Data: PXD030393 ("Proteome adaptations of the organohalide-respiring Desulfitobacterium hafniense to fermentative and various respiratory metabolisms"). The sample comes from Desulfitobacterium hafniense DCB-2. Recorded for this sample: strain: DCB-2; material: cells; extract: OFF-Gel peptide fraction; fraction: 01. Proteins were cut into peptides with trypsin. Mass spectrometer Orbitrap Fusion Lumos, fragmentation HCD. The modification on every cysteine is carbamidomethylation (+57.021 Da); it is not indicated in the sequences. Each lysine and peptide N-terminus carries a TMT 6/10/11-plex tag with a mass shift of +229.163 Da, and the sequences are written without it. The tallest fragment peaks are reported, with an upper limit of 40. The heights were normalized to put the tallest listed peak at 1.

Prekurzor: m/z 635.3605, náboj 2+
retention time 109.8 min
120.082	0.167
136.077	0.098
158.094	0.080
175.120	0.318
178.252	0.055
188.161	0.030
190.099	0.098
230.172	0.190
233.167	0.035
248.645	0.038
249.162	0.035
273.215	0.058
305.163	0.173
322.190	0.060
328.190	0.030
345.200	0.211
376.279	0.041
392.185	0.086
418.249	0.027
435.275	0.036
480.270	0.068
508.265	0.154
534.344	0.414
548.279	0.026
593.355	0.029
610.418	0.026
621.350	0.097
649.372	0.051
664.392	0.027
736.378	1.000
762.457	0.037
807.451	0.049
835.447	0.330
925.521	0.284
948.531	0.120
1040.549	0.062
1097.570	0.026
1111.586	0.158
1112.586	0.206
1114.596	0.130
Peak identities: y1 = 175.12, y2 = 322.19, y3 = 435.28, y4 = 534.34, y5 = 649.37, y6 = 762.46, y7 = 925.52, b1 = 345.20, b2 = 508.27, b3 = 621.35, b4 = 736.38, b5 = 835.45, b6 = 948.53, y1-NH3 = 158.09, y2-NH3 = 305.16, y3-NH3 = 418.25, a2 = 480.27, a3 = 593.36, a5 = 807.45, int. LDV = 328.19, int. YLD = 392.19, imm. F = 120.08, imm. Y = 136.08, intact tag = 230.17
Suggested sequence: DYLDVIFR
Reliability: 99%
PTMs: only the fixed ones; Elemental formula: C57[13C]4H93N12[15N]O16; Backbone bonds with an ion: 7 of 7; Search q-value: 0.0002; From protein: Prokaryotic membrane lipoprotein lipid attachment site profile (Dhaf_1643, B8FPG4); Protein positions: 346-353; Residues the ladder does not order: none